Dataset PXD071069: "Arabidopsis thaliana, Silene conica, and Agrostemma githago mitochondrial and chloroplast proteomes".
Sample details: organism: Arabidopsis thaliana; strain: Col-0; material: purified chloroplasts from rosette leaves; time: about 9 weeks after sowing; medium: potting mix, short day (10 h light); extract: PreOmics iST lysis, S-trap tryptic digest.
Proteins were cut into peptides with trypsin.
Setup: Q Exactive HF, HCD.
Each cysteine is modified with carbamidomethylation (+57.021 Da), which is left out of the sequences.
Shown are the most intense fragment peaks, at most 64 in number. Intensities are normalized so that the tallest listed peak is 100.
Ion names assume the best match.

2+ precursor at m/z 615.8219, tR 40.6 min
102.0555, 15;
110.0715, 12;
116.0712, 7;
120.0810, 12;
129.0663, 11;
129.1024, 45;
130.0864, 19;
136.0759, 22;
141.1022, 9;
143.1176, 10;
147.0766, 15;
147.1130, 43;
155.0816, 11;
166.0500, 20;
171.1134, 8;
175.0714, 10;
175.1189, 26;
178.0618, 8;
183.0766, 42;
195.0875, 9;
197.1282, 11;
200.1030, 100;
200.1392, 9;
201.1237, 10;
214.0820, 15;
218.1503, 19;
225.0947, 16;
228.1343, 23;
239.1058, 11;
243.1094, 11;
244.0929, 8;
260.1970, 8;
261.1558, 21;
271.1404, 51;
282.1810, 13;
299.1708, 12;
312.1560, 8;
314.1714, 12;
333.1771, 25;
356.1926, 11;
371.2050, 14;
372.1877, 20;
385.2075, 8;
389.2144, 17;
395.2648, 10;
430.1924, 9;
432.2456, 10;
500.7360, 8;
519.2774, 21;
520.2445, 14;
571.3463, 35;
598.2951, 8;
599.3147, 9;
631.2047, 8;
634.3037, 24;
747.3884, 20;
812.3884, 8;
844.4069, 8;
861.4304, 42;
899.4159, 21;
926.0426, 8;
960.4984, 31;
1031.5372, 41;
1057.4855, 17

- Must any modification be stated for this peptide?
  None.

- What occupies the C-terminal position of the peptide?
  Lysine, written K.

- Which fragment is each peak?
  147.1130 is y1 +K, 218.1503 is y2 +A, 333.1771 is y3 +D, 432.2456 is y4 +V, 519.2774 is y5 +S, 634.3037 is y6 +D, 747.3884 is y7 +L, 861.4304 is y8 +N, 960.4984 is y9 +V, 1031.5372 is y10 +A, 200.1030 is b2 +AQ, 271.1404 is b3 +A, 129.1024 is y1-18, 130.0864 is y1-17, 200.1392 is y2-18, 201.1237 is y2-17, 844.4069 is y8-17, 183.0766 is b2-17, 143.1176 is internal-AV-28, 171.1134 is internal-AV, 228.1343 is internal-NL, 299.1708 is internal-QAV, 430.1924 is internal-NLDS

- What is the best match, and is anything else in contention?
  {"AQAVNLDSVDAK": 0.99}

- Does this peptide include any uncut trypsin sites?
  None.